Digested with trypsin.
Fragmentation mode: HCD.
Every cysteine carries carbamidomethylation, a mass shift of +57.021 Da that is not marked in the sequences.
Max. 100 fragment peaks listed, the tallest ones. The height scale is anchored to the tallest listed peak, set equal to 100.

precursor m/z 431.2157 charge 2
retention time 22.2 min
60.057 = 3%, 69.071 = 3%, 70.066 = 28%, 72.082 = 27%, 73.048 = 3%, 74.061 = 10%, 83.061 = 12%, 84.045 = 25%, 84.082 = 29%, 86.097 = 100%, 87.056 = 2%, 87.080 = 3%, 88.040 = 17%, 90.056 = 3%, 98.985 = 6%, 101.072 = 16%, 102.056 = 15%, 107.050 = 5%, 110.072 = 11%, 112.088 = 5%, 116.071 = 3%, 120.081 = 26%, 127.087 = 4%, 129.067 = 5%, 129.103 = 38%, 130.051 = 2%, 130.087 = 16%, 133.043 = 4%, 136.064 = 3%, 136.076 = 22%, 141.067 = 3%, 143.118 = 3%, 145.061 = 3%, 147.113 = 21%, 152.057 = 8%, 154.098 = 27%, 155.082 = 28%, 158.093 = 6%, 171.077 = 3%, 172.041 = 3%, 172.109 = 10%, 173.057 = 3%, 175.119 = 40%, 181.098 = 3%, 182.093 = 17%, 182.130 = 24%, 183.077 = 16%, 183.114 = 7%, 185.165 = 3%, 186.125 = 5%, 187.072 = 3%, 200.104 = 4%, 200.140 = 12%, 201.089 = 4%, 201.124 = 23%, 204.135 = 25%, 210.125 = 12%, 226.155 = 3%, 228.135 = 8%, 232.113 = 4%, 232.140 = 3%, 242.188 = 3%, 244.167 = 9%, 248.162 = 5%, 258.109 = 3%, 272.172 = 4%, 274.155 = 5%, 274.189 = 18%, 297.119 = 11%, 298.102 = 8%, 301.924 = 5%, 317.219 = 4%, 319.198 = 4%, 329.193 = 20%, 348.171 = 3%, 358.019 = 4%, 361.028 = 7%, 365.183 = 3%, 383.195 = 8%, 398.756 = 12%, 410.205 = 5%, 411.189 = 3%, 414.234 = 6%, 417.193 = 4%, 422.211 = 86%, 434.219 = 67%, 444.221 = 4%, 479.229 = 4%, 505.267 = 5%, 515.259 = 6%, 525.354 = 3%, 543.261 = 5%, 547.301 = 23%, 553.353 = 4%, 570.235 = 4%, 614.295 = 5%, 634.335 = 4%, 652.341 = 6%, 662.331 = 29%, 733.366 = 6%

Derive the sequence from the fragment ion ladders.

A neutral mass of 860.417 Da follows from the precursor at m/z 431.2157 with charge 2+.

Reading the y ions from the C-terminus, with water plus a proton (19.018) as the start:
y1 175.119: +156.101 = R
y2 274.189: +99.070 = V
y3 434.219: +160.030 = C(+57.02)
y4 547.301: +113.082 = L/I
y5 662.331: +115.030 = D
y6 733.366: +71.035 = A
MH+ minus the last y ion: 128.06 = Q

Result: QADICVR, 860.417 Da (calculated). The ladders do not distinguish L from I.

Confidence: 99%
Assignments: immonium V = 72.082 | immonium Q-NH3 = 84.045 | immonium L/I = 86.097 | immonium D = 88.040 | a1 = 101.072 | immonium R-NH3 = 112.088 | immonium C(cam) = 133.043 | y1-NH3 = 158.093 | a2 = 172.109 | y1 = 175.119 | b2-H2O = 182.093 | b2-NH3 = 183.077 | int(AD) = 187.072 | b2 = 200.104 | y4²⁺ = 274.155 | y2 = 274.189 | b3-H2O = 297.119 | b3-NH3 = 298.102 | b4-H2O = 410.205 | b4-NH3 = 411.189 | y3-NH3 = 417.193 | parent-H2O²⁺ = 422.211 | y3 = 434.219 | y4 = 547.301 | b5-H2O = 570.235 | y5 = 662.331 | y6 = 733.366